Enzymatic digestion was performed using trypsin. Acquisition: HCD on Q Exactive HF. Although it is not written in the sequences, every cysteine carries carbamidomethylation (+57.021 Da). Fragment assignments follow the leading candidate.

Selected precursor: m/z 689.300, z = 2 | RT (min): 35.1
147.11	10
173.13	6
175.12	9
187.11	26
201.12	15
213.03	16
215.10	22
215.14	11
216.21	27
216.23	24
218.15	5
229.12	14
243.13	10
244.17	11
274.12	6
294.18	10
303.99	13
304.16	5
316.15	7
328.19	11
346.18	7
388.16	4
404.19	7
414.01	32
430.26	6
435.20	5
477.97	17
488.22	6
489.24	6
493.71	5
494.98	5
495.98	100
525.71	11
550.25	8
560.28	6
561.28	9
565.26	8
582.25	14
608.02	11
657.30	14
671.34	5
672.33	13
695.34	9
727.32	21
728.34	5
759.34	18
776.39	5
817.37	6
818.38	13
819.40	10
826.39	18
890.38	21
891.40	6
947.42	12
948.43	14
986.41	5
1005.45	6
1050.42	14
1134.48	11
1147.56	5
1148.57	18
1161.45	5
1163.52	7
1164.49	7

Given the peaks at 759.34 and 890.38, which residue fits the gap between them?
A difference of 131.04 is observed; it matches methionine (M), residue mass 131.04.

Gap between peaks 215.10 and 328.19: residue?
Gap of 113.09 observed, consistent with residue mass 113.08 for leucine or isoleucine (L/I).

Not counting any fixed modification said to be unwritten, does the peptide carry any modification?
Reportable modification: yes; oxidation on M10.

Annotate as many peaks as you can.
187.11 a(2), 215.10 b(2), 890.38 y(8), 759.34 y(7), 201.12 y(2)-NH3, 582.25 y(10)²⁺, 1050.42 y(9), 657.30 prec-CH4SO²⁺, 525.71 y(9)²⁺, 328.19 b(3), 147.11 y(1), 695.34 y(7)-CH4SO, 550.25 y(10)-CH4SO²⁺, 565.26 y(5), 1163.52 y(10), 488.22 b(4), 493.71 y(9)-CH4SO²⁺, 986.41 y(9)-CH4SO, 218.15 y(2)

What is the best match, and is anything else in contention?
DVLCMGHAEM[+15.9949]AK (confidence 99%)

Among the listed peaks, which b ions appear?
b2, b3 and b4.